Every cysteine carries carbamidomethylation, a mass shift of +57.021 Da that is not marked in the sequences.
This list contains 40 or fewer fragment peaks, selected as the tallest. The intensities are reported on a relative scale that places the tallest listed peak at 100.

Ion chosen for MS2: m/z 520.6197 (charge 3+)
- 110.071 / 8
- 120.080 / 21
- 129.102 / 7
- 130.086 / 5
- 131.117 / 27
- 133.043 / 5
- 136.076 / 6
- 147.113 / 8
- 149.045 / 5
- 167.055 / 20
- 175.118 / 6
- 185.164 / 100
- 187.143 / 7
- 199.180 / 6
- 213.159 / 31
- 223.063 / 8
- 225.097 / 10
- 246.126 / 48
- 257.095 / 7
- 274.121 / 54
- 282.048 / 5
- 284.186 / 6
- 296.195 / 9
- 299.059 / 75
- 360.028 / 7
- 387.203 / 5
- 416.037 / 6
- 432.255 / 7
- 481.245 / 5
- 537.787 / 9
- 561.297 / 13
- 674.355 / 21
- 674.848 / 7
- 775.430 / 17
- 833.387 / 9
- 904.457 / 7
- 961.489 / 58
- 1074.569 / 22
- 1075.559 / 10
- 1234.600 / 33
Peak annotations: 129.102 = y1-H2O | 130.086 = y1-NH3 | 133.043 = immonium C(cam) | 147.113 = y1 | 185.164 = a2 | 213.159 = b2 | 246.126 = internal LC-CO | 274.121 = internal LC | 387.203 = internal ILC | 432.255 = y3 | 481.245 = y8^2 | 537.787 = y9^2 | 561.297 = y4 | 674.355 = y11^2 | 775.430 = y6 | 904.457 = y7 | 961.489 = y8 | 1074.569 = y9 | 1234.600 = y10
Ranked matches:
  VILCIGETLEERK (99%)
Mods: only the fixed ones
Elemental formula: C67H118N18O22S
Precursor mass error: -1.0 ppm
Cleavages seen: 9 of 12
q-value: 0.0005

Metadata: Organism of origin: Saccharomycopsis capsularis. Sample details: strain: CBS5638; material: cells; time: 3 days (vegetative growth); medium: YPD agar. The enzyme used for digestion was trypsin. MS used: Q Exactive. Processing: isotope clusters collapsed and converted to charge 1; other peaks left as measured.